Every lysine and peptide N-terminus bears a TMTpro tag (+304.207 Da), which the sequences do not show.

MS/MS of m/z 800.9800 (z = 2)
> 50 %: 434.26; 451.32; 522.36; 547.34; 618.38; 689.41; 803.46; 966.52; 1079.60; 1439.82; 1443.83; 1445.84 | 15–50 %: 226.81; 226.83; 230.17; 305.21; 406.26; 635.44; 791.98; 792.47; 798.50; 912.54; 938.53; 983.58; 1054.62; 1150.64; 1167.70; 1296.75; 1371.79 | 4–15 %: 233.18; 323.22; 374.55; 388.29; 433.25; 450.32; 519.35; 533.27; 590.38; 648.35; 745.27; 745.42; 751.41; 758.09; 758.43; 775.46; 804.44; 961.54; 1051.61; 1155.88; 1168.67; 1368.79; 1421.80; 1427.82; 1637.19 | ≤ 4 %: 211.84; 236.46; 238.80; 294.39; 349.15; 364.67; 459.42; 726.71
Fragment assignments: 451.32 -> y1 +K, 522.36 -> y2 +A, 635.44 -> y3 +L, 798.50 -> y4 +Y, 912.54 -> y5 +N, 983.58 -> y6 +A, 1054.62 -> y7 +A, 1167.70 -> y8 +L, 434.26 -> b1 +E, 547.34 -> b2 +L, 618.38 -> b3 +A, 689.41 -> b4 +A, 803.46 -> b5 +N, 966.52 -> b6 +Y, 1079.60 -> b7 +L, 1150.64 -> b8 +A, 406.26 -> a1, 519.35 -> a2, 590.38 -> a3, 775.46 -> a5, 938.53 -> a6, 1051.61 -> a7, 791.98 -> prec-H2O++, 792.47 -> prec-NH3++, 349.15 -> int(ANY), 305.21 -> cleaved tag
Plausible peptides:
1. ELAANYLAK 99%
Mods: only the fixed ones
Precursor error: -1.7 ppm
Share of listed intensity explained: 67%
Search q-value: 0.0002
Protein: Adventurous gliding motility protein U (agmU, Q6MMZ1)
Location: 498-506
Measured neutral mass: 1599.945 Da

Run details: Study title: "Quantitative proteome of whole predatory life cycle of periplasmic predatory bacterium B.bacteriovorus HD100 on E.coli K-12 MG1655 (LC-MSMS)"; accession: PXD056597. The sample under study is from Bdellovibrio bacteriovorus HD100. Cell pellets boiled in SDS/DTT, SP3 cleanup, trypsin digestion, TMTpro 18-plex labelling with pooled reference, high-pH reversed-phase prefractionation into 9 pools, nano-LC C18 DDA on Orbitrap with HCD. Proteolysis was carried out with trypsin. What were the spectra measured on? Orbitrap Fusion Lumos.